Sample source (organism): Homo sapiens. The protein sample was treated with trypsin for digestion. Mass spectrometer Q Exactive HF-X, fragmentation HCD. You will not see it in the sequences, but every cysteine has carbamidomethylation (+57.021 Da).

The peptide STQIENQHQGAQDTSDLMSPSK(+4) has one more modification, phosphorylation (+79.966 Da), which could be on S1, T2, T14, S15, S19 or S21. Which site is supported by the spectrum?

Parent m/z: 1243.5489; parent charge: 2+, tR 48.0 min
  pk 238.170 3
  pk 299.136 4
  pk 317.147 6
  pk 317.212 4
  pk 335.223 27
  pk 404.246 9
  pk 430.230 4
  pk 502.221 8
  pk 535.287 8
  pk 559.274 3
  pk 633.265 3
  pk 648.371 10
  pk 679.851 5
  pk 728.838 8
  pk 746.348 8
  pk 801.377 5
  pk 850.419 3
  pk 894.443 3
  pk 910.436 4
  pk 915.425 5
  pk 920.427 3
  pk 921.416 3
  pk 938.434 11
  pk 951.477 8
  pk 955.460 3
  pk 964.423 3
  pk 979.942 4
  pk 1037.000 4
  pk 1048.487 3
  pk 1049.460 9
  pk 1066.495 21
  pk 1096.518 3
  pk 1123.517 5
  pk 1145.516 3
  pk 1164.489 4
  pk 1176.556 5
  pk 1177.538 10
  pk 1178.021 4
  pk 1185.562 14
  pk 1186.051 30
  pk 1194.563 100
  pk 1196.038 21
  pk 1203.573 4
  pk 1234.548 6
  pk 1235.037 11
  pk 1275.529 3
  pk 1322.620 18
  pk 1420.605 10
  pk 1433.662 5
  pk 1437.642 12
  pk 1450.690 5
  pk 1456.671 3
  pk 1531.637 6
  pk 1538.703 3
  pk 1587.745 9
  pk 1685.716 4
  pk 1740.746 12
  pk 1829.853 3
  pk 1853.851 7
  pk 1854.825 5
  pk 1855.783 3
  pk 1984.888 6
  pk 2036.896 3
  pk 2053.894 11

Site assignment: S19 (STQIENQHQGAQDTSDLMS(ph)PSK(+4)). With the modification on S19 there is a fit to y2 at 238.170 and y3 at 335.223; with it on S21 there is not. S19, not S15, is consistent with y4 at 502.221, y6 at 746.348 and b16 at 1740.746. On the basis of y4 at 502.221, y6 at 746.348 and b16 at 1740.746, the site that fits is S19, not T14.

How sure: 0.99
What each peak is: y2 = 238.170; b3-H2O = 299.136; b3 = 317.147; y3-H2O = 317.212; y3 = 335.223; y4-H3PO4 = 404.246; b4 = 430.230; y4 = 502.221; y5-H3PO4 = 535.287; b5 = 559.274; y5 = 633.265; y6-H3PO4 = 648.371; y6 = 746.348; b7 = 801.377; y8-H3PO4 = 850.419; a8 = 910.436; y17-H3PO4++ = 915.425; b8-H2O = 920.427; b8-NH3 = 921.416; b8 = 938.434; y9-H3PO4 = 951.477; y17++ = 964.423; y18-H3PO4++ = 979.942; b9-H2O = 1048.487; y9 = 1049.460; b9 = 1066.495; b10 = 1123.517; y10 = 1164.489; b11-H2O = 1176.556; b11-NH3 = 1177.538; b11 = 1194.563; prec-H2O++ = 1234.548; prec-NH3++ = 1235.037; y11-NH3 = 1275.529; b12 = 1322.620; y13 = 1420.605; b13 = 1437.642; y14-H3PO4 = 1450.690; y14-NH3 = 1531.637; b14 = 1538.703; y15-H3PO4 = 1587.745; y15 = 1685.716; b16 = 1740.746; y17-H3PO4 = 1829.853; b17 = 1853.851; b18 = 1984.888; b19-H3PO4 = 2053.894